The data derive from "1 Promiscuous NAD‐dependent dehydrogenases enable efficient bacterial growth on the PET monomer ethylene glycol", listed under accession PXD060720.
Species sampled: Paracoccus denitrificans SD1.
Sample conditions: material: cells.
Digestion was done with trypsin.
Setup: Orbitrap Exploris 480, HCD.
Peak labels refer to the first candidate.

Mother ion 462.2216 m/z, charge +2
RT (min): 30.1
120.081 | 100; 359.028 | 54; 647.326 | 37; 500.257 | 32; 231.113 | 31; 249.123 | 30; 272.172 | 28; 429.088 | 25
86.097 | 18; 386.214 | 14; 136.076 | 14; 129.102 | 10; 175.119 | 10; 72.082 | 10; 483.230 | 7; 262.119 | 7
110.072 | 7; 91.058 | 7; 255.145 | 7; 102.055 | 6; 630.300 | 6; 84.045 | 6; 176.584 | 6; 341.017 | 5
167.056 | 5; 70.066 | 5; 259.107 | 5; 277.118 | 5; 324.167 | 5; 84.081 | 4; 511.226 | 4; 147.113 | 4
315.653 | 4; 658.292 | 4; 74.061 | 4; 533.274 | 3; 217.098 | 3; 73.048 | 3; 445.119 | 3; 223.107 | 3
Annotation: 175.119 (y1 +R); 272.172 (y2 +P); 386.214 (y3 +N); 500.257 (y4 +N); 647.326 (y5 +F); 324.167 (y5++); 277.118 (b2 +EF); 255.145 (y2-NH3); 483.230 (y4-NH3); 630.300 (y5-NH3); 315.653 (y5-NH3++); 259.107 (b2-H2O); 102.055 (a1); 249.123 (a2); 262.119 (internal-FN); 70.066 (P immonium); 84.045 (E-H2O immonium); 120.081 (F immonium)
ID: EFFNNPR
Est. probability: 99%
PTMs: none
Theoretical neutral mass: 922.4297 Da
Matched intensity: 58%
Bond coverage: 5 of 6
Protein: L-aspartate ABC transporter ATP-binding protein / L-glutamine ABC transporter ATP-binding protein / L-glutamate ABC transporter ATP-binding protein / L-asparagine ABC transporter ATP-binding protein (Pden_0796, A1B064)
Location: 237-243
Organism: Paracoccus denitrificans
Measured neutral mass: 922.429 Da
Residues the ladder does not order: E1-F2